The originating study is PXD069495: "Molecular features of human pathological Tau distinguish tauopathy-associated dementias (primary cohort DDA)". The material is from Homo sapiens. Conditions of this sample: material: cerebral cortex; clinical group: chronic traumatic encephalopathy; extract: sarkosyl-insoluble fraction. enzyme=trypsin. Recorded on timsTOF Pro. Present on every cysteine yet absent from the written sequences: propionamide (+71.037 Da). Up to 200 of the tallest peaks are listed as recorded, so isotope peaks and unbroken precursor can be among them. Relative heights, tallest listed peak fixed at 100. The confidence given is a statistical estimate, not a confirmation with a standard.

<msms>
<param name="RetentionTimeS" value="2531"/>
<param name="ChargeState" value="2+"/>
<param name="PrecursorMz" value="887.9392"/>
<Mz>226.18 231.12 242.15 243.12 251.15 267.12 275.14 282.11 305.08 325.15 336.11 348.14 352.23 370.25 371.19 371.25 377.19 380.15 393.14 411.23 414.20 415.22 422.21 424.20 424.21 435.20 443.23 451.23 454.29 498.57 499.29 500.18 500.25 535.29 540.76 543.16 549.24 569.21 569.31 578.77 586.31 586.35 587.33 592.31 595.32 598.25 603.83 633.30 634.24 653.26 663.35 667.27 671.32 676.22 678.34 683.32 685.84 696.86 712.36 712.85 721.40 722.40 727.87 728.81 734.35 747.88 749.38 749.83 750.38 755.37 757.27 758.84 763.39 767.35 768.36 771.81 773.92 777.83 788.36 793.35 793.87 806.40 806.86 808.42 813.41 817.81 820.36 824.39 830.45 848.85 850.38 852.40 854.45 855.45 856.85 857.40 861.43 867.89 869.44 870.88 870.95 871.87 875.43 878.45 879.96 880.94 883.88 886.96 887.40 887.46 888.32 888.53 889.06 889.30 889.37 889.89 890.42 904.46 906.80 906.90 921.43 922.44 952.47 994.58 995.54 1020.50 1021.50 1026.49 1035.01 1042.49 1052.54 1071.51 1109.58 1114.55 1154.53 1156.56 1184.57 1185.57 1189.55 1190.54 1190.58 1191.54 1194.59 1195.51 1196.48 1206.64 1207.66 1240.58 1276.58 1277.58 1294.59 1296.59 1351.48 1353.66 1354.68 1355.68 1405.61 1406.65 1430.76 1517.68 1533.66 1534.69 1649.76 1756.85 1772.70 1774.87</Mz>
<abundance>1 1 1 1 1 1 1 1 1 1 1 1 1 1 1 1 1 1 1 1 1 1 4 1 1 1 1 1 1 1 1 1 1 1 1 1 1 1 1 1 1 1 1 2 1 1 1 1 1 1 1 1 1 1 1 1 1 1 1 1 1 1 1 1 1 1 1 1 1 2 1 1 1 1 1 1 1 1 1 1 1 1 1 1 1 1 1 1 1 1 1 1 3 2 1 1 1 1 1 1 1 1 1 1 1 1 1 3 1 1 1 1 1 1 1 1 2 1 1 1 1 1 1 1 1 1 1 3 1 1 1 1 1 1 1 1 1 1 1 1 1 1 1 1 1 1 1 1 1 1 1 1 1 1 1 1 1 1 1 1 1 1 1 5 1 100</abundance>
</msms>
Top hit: KIQESYGDVYGICTK
Est. probability: 90%
Elemental formula: C78H123N19O26S | Theoretical neutral mass: 1773.8607 Da | From protein: Plasma membrane calcium-transporting ATPase 1 (ATP2B1, P20020) | Measured neutral mass: 1773.864 Da
Peak labels: 352.23 = b3-18, 370.25 = b3, 422.21 = y3, 499.29 = b4, 535.29 = y4, 586.31 = b5, 592.31 = y5, 749.38 = b6, 755.37 = y6, 758.84 = y13-17^2+, 767.35 = y13^2+, 806.40 = b7, 854.45 = y7, 855.45 = y7 isotope, 921.43 = b8, 1020.50 = b9, 1026.49 = y9, 1189.55 = y10, 1190.54 = y10 isotope, 1240.58 = b11, 1276.58 = y11, 1277.58 = y11 isotope, 1353.66 = b12, 1405.61 = y12, 1774.87 = precursor